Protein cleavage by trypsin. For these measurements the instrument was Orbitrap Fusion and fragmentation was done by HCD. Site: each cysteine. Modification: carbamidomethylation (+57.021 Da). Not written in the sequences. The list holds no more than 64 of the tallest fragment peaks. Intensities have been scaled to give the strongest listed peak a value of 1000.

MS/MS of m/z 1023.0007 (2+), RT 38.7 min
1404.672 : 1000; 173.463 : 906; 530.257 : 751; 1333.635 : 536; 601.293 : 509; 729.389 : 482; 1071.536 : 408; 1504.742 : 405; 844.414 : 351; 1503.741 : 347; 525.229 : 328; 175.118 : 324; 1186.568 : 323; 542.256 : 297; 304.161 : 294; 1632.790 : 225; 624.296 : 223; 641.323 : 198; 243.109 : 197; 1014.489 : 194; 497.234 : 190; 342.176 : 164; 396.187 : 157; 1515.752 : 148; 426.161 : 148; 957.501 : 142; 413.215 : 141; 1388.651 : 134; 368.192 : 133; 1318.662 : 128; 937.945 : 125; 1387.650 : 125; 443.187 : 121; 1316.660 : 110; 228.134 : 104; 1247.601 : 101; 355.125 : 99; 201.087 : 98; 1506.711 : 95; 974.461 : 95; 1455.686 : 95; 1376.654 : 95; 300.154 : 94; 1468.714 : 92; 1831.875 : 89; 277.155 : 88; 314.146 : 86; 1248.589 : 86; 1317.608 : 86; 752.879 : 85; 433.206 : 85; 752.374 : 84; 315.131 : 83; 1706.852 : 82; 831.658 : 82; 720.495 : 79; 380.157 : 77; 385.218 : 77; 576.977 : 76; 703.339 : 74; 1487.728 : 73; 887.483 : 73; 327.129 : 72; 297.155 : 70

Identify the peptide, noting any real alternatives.
VAGNAEVAFDNIDKAPEER
Reliability: very strong

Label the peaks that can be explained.
175.118: y1 | 304.161: y2 | 433.206: y3 | 530.257: y4 | 601.293: y5 | 729.389: y6 | 844.414: y7 | 957.501: y8 | 1071.536: y9 | 1186.568: y10 | 1333.635: y11 | 1404.672: y12 | 1503.741: y13 | 752.374: y13^2 | 1632.790: y14 | 937.945: y17^2 | 228.134: b3 | 342.176: b4 | 413.215: b5 | 542.256: b6 | 641.323: b7 | 974.461: b10 | 1515.752: b15 | 1387.650: y12-NH3 | 396.187: b5-NH3 | 525.229: b6-NH3 | 624.296: b7-NH3 | 385.218: a5 | 1014.489: precursor-NH3^2 | 201.087: int. AE | 243.109: int. AGN | 300.154: int. AEV | 314.146: int. AGNA | 315.131: int. NAE | 752.879: y13^2 isotope | 1388.651: y12-NH3 isotope | 1504.742: y13 isotope

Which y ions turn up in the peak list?
y1, y2, y3, y4, y5, y6, y7, y8, y9, y10, y11, y12, y13, y14 and y17.